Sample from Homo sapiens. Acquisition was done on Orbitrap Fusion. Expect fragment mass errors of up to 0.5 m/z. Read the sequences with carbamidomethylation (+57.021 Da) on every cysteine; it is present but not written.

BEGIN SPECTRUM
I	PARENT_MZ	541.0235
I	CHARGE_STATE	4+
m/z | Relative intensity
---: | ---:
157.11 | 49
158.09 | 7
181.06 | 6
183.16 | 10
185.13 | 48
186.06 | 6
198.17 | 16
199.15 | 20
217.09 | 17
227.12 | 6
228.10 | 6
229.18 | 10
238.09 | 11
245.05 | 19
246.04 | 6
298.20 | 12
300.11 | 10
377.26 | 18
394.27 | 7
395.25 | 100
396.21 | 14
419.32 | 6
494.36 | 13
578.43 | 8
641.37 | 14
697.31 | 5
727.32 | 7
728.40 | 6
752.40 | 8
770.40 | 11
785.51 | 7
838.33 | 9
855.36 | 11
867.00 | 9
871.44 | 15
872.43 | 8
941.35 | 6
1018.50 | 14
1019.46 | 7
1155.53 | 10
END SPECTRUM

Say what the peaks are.
a2+ (157.11), y1+ or b2+ (185.13), y3++ (198.17), y2+ (298.20), b3+ (300.11), y3-H2O+ (377.26), y3+ (395.25), y3+ iso1 (396.21), y4+ (494.36), y5+ (641.37), y16+++ (697.31), a6+ (727.32), y6-H2O+ or b12-NH3++ (752.40), y6+ (770.40), y12++ (785.51), y13++ (867.00), y7+ (871.44), y7+ iso1 (872.43), y8+ (1018.50), y8+ iso1 (1019.46), y9+ (1155.53)

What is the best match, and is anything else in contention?
ALDEYYDK(+8)HFTEFVPLR(+10)
Confidence: 0.99

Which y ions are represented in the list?
y2, y3, y4, y5, y6, y7, y8, y9, y12, y13 and y16.